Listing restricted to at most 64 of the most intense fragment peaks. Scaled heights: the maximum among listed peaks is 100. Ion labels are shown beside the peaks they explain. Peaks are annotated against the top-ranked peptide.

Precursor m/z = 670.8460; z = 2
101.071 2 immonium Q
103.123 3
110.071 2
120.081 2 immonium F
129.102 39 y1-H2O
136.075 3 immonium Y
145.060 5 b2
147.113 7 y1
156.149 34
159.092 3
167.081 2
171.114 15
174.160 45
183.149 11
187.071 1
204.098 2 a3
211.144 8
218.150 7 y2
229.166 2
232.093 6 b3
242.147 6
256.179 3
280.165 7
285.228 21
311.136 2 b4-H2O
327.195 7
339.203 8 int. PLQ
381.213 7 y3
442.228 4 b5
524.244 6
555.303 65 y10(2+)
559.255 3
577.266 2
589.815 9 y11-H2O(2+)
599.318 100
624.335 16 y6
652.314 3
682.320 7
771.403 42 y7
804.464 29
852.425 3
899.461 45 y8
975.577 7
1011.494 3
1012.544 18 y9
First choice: SGSPLQFSGVYAK, 99%
PTMs: none
Formula: C61H93N15O19
Monoisotopic mass: 1339.6772 Da
Precursor neutral mass: 1339.677 Da

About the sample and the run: Protease: trypsin.